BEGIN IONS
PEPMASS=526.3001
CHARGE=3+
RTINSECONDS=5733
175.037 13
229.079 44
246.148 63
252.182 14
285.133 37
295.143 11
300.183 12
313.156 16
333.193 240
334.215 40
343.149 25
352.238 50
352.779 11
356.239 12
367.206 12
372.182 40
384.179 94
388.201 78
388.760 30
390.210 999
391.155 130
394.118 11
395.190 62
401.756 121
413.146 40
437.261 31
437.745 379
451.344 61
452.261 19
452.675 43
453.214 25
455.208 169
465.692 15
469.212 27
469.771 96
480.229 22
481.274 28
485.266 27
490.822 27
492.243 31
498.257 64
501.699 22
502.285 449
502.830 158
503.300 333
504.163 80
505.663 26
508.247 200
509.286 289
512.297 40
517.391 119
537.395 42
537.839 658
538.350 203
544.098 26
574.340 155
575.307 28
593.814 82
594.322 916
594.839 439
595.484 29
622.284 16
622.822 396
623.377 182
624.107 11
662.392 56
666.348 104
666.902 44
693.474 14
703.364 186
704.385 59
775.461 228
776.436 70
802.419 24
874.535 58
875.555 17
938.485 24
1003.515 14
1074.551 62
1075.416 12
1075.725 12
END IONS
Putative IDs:
- [TMTpro]-IDEIVEAIGSAR 99%
Molecular formula: C62[13C]7H118N16[15N]2O23; Theoretical neutral mass: 1575.8793 Da; Explained intensity: 26%; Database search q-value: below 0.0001; Organism: Streptomyces formicae
Assigned peaks: {"y2": 246.148, "y3": 333.193, "y4": 390.210, "y5-H2O": 485.266, "y5": 503.300, "y6": 574.340, "b3": 662.392, "y7": 703.364, "b4": 775.461, "y8": 802.419, "b5": 874.535}

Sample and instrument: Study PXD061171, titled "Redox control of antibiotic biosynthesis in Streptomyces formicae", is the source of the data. Biological source: Streptomyces formicae. Proteins were proteolysed with trypsin. Acquired on Orbitrap Eclipse with CID.